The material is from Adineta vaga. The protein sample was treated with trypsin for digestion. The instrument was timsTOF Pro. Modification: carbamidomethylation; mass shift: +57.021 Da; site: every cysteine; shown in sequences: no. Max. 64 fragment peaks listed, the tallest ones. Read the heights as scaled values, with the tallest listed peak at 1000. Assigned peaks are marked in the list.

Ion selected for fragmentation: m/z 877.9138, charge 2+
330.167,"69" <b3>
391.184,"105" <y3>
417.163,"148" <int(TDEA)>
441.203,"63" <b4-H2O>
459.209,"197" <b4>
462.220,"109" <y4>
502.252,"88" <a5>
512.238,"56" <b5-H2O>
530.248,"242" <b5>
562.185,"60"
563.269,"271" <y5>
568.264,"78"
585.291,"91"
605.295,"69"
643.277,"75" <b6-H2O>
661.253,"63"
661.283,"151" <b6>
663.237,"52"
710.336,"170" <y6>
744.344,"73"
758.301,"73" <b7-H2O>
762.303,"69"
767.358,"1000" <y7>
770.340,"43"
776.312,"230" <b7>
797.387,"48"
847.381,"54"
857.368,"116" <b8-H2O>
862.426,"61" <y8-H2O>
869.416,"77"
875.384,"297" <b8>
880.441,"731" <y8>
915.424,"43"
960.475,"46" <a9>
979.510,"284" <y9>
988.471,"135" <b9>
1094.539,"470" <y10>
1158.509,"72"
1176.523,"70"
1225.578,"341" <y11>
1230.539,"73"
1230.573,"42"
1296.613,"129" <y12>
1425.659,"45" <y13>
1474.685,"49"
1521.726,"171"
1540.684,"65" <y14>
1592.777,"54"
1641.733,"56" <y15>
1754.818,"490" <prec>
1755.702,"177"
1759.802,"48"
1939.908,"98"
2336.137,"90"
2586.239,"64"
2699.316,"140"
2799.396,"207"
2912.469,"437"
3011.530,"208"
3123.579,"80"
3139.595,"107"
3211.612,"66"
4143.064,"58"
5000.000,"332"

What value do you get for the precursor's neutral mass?
The expression (m/z − 1.00728) × 2 evaluates to 1753.813 Da.

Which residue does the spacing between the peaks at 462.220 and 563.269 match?
The difference is 101.049, which corresponds to threonine (T), residue mass 101.048.

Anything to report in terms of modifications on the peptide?
No, none.

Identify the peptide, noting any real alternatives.
LTDEAMDVLGFTADEK, very strong

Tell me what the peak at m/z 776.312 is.
The annotation at m/z 776.312 is b7, which stands for the first 7 residues (LTDEAMD), charge 1+.

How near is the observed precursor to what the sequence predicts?
The deviation from the calculated m/z of 877.9113 is +2.9 ppm.

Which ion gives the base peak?
Identity of m/z 767.358: y7 - the last 7 residues (GFTADEK), charge 1+.